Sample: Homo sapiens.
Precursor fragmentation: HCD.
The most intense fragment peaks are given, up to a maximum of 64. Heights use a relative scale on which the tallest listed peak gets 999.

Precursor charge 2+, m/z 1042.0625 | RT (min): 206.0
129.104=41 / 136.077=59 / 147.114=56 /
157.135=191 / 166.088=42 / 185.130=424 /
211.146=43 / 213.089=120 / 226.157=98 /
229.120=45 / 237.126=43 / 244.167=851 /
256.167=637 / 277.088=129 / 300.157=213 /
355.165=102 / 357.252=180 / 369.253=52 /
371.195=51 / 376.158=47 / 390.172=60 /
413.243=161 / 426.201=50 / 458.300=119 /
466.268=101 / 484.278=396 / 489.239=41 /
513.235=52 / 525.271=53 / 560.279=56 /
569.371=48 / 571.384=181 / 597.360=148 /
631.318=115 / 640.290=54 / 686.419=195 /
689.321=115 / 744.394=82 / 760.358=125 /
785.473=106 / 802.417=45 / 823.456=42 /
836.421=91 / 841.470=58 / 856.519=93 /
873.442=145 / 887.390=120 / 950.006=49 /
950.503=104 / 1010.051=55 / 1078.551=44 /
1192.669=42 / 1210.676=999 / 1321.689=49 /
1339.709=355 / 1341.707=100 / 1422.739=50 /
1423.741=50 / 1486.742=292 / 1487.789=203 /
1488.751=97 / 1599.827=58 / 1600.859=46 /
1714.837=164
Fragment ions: 147.114: y1 +K | 244.167: y2 +P | 357.252: y3 +L | 458.300: y4 +T | 571.384: y5 +L | 686.419: y6 +D | 785.473: y7 +V | 856.519: y8 +A | 1210.676: y11 +PEQ | 1339.709: y12 +E | 1486.742: y13 +M(ox) | 1599.827: y14 +L | 950.006: y17++ +ALD | 185.130: b2 +AL | 256.167: b3 +A | 369.253: b4 +L | 484.278: b5 +D | 597.360: b6 +L | 744.394: b7 +M(ox) | 873.442: b8 +E | 129.104: y1-H2O | 226.157: y2-H2O | 1192.669: y11-H2O | 1321.689: y12-H2O | 466.268: b5-H2O | 157.135: a2 | 569.371: a6 | 211.146: internal LP | 229.120: internal LD | 277.088: internal M(ox)E | 300.157: internal ALD | 355.165: internal PEQ | 376.158: internal DLM(ox) | 390.172: internal LM(ox)E | 413.243: internal LALD | 426.201: internal PEQA | 489.239: internal LDLM(ox) | 525.271: internal PEQAV | 950.503: y17++ isotope
Peptide call: ALALDLM(ox)EPEQAVDLTLPK (almost certain, 99%)
Modified residues: oxidation on M7
Precursor mass error: +8.9 ppm
Explained intensity: 78%
Protein match: X-ray repair cross-complementing protein 6 (XRCC6, P12956)
Residues: 492-510
Taxon: Homo sapiens